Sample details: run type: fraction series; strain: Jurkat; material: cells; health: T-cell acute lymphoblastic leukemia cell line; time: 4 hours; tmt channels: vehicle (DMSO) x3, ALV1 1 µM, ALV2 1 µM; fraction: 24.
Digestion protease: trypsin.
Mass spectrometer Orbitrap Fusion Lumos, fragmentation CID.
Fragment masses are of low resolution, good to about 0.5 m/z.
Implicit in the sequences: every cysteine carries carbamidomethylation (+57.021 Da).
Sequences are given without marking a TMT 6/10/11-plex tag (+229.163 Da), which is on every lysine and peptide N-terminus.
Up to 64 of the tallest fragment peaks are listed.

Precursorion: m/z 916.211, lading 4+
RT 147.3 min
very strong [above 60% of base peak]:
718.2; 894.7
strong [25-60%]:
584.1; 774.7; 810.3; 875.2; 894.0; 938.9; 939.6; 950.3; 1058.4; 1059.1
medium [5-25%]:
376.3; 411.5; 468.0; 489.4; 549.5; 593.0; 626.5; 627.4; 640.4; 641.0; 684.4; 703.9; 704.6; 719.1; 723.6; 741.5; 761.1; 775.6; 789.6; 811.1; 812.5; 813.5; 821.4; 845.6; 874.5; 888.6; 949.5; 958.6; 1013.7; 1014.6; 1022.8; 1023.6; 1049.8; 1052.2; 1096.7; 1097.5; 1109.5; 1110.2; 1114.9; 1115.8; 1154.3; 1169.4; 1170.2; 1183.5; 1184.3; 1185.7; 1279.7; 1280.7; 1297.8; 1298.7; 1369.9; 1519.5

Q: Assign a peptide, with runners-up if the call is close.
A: YYQHLYSIHLAEQPEDCTMQLADHIK
P(correct): 99%
Alternative assignments: none found

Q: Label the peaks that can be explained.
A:
y1 376.3
y2 489.4
y4 741.5
y5 812.5
y13²⁺ 894.0
y15²⁺ 1022.8
y17²⁺ 1114.9
y18²⁺ 1183.5
b3 684.4
b4 821.4
b6 1097.5
b6²⁺ 549.5
b9²⁺ 718.2
b10²⁺ 774.7
b11²⁺ 810.3
b12²⁺ 874.5
b13²⁺ 938.9
b16²⁺ 1109.5
b7²⁺ or y8²⁺ 593.0
y16²⁺ or b24³⁺ 1058.4
y5 13C 813.5

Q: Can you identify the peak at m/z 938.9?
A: m/z 938.9 represents b13²⁺, namely the first 13 residues (YYQHLYSIHLAEQ), charge 2+.

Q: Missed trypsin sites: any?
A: There are none.